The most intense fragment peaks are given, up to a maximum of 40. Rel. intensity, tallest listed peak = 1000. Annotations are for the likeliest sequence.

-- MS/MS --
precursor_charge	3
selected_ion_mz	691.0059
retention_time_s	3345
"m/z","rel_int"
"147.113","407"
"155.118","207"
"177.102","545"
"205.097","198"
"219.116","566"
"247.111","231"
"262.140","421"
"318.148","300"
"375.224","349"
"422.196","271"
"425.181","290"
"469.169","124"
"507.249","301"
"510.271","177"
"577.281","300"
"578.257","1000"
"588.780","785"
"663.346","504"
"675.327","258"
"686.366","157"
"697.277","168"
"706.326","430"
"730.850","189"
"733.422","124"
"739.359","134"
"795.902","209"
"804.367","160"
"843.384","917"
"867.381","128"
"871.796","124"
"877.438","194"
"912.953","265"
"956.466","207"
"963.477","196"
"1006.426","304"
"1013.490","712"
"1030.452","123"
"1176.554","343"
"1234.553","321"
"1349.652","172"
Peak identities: 219.12 = a2, 147.11 = y1, 318.15 = b3, 912.95 = y16^2, 675.33 = y12^2, 247.11 = b2, 795.90 = y14^2, 963.48 = y8, 877.44 = y15^2, 730.85 = y13-17^2, 1349.65 = y12, 739.36 = y13^2, 733.42 = y6
Assignment: M(+15.99)VAYLQDSALDDERLTSK [90%]
Mods: oxidation on M1; Precursor error: +0.9 ppm; Matched intensity: 25%; Backbone bonds with an ion: 8 of 17; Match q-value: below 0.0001; From protein: GRB10-interacting GYF protein 2 (Gigyf2, Q6Y7W8); Precursor neutral mass: 2069.996 Da

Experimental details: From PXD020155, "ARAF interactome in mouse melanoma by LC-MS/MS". The sample was prepared from Mus musculus. Protease for the digest: trypsin. Instrument: Q Exactive HF-X (fragmentation by HCD).